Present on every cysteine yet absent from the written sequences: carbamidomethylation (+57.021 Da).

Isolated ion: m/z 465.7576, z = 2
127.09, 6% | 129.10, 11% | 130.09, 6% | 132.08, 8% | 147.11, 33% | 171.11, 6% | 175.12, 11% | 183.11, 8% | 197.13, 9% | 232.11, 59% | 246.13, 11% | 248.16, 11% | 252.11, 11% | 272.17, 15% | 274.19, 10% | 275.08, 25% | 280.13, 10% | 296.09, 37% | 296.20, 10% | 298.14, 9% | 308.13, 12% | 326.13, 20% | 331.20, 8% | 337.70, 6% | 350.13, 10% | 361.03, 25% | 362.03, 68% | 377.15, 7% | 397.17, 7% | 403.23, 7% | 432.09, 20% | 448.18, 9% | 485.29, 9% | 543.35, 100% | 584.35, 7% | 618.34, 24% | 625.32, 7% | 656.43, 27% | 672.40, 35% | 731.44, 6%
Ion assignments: 543.35 -> y5; 147.11 -> y1; 275.08 -> b2; 129.10 -> y1-H2O; 248.16 -> y2; 296.20 -> internal-PVV; 130.09 -> y1-NH3
Peptide call: NCIPVVTK [95%]
Mods: only the fixed ones | Monoisotopic mass: 929.5004 Da | Precursor error: +0.2 ppm | Share of listed intensity explained: 27% | Protein match: Uncharacterized protein LOC113496067 (LOC113496067, A0A7E5VRR3) | Taxon: Trichoplusia ni | Neutral mass: 929.501 Da | Residues whose order the peaks leave open: N1-C2, P4-V6

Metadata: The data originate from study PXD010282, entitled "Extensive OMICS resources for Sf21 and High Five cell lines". The study covers Spodoptera frugiperda and Trichoplusia ni. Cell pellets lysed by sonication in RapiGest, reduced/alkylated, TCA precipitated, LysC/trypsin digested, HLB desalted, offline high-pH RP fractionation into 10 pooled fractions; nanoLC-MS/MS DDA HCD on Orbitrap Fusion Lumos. Digestion protease: trypsin. Processing: isotope clusters collapsed and converted to charge 1; other peaks left as measured.